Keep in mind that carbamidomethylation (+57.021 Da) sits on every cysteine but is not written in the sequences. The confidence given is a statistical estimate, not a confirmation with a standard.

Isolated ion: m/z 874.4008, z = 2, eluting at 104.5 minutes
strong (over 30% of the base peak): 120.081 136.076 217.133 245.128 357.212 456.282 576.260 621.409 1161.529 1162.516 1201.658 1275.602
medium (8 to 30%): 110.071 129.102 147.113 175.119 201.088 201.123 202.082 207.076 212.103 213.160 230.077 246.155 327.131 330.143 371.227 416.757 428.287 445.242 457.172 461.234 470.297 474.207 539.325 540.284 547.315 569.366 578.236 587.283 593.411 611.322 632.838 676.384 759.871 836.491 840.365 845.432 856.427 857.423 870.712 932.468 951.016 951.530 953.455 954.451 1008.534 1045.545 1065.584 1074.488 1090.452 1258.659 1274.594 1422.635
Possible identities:
#1 NDPFISNDYAAYMVK (almost certain)
PTMs: none | Calculated mass: 1746.7923 Da | Precursor error: -3.0 ppm | Intensity explained: 33% | Measured neutral mass: 1746.787 Da | Peptide ends: one end was not made by the enzyme
Matched peaks:
- 1161.529: y10
- 120.081: imm(F)
- 136.076: imm(Y)
- 1275.602: y11 isotope
- 1274.594: y11
- 759.871: y13(2+)
- 327.131: b3
- 845.432: y7
- 147.113: y1
- 457.172: b4-NH3
- 540.284: y4
- 129.102: y1-H2O
- 1074.488: y9
- 587.283: b5
- 230.077: b2
- 202.082: a2
- 474.207: b4
- 611.322: y5
- 445.242: internal PFIS

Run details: Digest: trypsin. Acquired with HCD fragmentation.